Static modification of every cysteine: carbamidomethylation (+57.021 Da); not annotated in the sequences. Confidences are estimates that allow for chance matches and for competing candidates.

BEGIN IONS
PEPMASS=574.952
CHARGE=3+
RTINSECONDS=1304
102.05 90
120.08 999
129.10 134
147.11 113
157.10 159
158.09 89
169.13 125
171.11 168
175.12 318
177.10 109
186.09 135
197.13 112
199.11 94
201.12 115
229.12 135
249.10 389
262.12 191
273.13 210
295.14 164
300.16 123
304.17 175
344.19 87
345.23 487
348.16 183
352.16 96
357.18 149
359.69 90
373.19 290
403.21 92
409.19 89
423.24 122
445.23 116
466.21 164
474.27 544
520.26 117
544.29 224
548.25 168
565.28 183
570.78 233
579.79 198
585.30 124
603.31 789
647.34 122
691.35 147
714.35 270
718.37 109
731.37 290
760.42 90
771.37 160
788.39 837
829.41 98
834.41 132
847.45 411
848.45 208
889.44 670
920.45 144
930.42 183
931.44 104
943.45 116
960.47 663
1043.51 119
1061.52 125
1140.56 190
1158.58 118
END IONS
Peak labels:
* 175.12 = y1
* 345.23 = y3
* 474.27 = y4
* 603.31 = y5
* 731.37 = y6
* 788.39 = y7
* 889.44 = y8
* 445.23 = y8²⁺
* 960.47 = y9
* 1061.52 = y10
* 1158.58 = y11
* 579.79 = y11²⁺
* 157.10 = b2
* 304.17 = b3
* 565.28 = b5
* 834.41 = b8
* 158.09 = y1-NH3
* 585.30 = y5-H2O
* 714.35 = y6-NH3
* 357.18 = y6-H2O²⁺
* 771.37 = y7-NH3
* 943.45 = y9-NH3
* 1043.51 = y10-H2O
* 1140.56 = y11-H2O
* 570.78 = y11-H2O²⁺
* 548.25 = b5-NH3
* 129.10 = a2
* 171.11 = int(GL)
* 186.09 = int(GQ)
* 199.11 = int(PT)
* 262.12 = int(FN)
* 295.14 = int(FF)
* 300.16 = int(EGL)
* 352.16 = int(GFF)
* 409.19 = int(FFN)
* 466.21 = int(GFFN)
* 102.05 = immonium E
* 120.08 = immonium F
Peptide call: VGFFNPTATGQEEGLR, probability 0.99
PTMs: none | Calculated monoisotopic mass: 1721.8373 Da | Bond coverage: 12 of 15 | Protein match: Small ribosomal subunit protein bS16 (rpsP, Q9KUG0) | Position in protein: 36-51 | Organism: Vibrio cholerae | Neutral mass: 1721.834 Da

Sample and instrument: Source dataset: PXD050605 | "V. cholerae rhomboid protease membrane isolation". The sample under study is from Vibrio cholerae O1 biovar El Tor str. N16961. Recorded for this sample: strain: N16961; material: membrane fraction; fraction: gel band 10. The proteins were cleaved with trypsin. Instrument = Orbitrap Fusion Lumos.